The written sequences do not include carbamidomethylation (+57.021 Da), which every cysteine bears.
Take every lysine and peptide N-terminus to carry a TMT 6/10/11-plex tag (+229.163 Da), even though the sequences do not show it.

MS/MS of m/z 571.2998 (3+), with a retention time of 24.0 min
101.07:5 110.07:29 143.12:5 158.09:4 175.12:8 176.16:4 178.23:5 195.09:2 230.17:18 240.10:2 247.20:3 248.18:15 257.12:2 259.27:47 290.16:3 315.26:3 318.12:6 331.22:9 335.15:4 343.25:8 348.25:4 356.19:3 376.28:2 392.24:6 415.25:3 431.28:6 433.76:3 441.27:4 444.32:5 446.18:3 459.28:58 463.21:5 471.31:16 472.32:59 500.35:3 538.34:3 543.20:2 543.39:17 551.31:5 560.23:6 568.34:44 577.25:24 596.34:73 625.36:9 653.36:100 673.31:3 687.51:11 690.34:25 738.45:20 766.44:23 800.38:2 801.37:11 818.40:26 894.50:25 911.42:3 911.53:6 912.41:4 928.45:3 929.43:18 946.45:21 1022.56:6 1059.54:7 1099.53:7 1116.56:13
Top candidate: TQHGLQQLNQCR
Confidence: 99%
Calculated mass: 1710.8787 Da
Intensity explained: 72%
Bond coverage: 11 of 11
Protein match: Uncharacterized protein YxeD (yxeD, P54943)
Residues: 4-15
Species: Bacillus subtilis
Neutral mass: 1710.878 Da
Order taken from the database: none
Interpreted peaks: [(101.07, "immonium Q"), (110.07, "immonium H"), (158.09, "y1-17"), (175.12, "y1"), (195.09, "int HG"), (230.17, "tag ion"), (257.12, "int QQ"), (290.16, "b3-17^2+"), (318.12, "y2-17"), (331.22, "b1"), (335.15, "y2"), (356.19, "int QLN"), (431.28, "a2"), (441.27, "b2-18"), (446.18, "y3-17"), (459.28, "b2"), (463.21, "y3"), (560.23, "y4-17"), (568.34, "a3"), (577.25, "y4"), (596.34, "b3"), (625.36, "a4"), (653.36, "b4"), (673.31, "y5-17"), (690.34, "y5"), (738.45, "a5"), (766.44, "b5"), (801.37, "y6-17"), (818.40, "y6"), (894.50, "b6"), (929.43, "y7-17"), (946.45, "y7"), (1022.56, "b7"), (1059.54, "y8"), (1099.53, "y9-17"), (1116.56, "y9")]

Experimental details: The biological source of the sample is Bacillus subtilis PY79. Recorded for this sample: strain: PY79; material: mature spores; extract: high pH reversed-phase peptide fraction; fraction: 5. The sample was digested using trypsin. Instrument of acquisition: Orbitrap Fusion.